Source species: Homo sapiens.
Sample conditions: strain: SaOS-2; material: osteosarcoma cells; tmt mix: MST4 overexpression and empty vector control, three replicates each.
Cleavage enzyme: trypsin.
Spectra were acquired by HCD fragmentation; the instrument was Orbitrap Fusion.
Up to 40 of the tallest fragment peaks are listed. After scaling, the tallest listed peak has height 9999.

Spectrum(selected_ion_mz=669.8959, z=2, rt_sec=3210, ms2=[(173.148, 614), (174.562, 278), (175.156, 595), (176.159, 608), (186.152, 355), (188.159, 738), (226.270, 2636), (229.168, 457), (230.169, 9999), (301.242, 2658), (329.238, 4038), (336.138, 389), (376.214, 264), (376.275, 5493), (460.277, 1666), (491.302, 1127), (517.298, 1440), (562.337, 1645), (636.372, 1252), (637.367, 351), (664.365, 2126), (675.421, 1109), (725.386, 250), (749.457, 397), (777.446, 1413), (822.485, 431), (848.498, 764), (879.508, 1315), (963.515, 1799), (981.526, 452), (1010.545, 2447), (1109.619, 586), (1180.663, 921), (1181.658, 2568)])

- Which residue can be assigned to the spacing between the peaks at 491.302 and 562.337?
  A gap of 71.035 fits alanine (A), residue mass 71.037.

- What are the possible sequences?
  [TMT6plex]-VMGFLADK[TMT6plex] (prob. 0.99)

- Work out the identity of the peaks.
  whole tag 230.17 | y1 376.28 | b1 329.24 | a1 301.24 | y7 1010.55 | b4 664.37 | b7 963.52 | b2 460.28 | y3 562.34 | b3 517.30 | b5 777.45 | y6 879.51 | a4 636.37 | y2 491.30 | y4 675.42 | b6 848.50 | y5 822.49 | a5 749.46 | MGF internal 336.14